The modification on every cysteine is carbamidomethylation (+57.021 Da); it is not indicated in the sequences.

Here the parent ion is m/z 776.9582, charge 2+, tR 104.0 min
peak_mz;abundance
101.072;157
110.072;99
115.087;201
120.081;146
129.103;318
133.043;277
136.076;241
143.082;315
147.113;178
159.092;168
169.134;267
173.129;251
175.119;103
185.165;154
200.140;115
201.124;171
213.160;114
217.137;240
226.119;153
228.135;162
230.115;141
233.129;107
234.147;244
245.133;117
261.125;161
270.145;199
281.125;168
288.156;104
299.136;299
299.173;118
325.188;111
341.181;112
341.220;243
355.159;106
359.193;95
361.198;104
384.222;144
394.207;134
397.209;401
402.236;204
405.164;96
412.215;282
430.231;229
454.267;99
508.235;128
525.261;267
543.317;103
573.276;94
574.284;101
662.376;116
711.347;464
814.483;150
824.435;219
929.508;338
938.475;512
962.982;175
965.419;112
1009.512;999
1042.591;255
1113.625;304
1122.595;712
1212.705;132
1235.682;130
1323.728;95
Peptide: IVQVALN[+0.9840]GLENILR, probability 0.99
Modified residues: deamidation on N7; Formula: C69H121N19O21; Calculated monoisotopic mass: 1551.8984 Da; Precursor mass error: +2.2 ppm; Share of listed intensity explained: 15%; Backbone bonds with an ion: 7 of 13
Peak assignments: y8 929.51 | y10 1113.63 | y9 1042.59 | b3 341.22 | imm Q 101.07 | a2 185.17 | y7 814.48 | y11 1212.71 | b2 213.16 | y1 175.12 | y12-17 1323.73

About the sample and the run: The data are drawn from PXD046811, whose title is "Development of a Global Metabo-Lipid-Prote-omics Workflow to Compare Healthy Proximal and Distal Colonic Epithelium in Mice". Sample species: Mus musculus. Enzyme used for proteolysis: trypsin. The mass spectrometer used was Q Exactive HF-X, with HCD as the fragmentation method.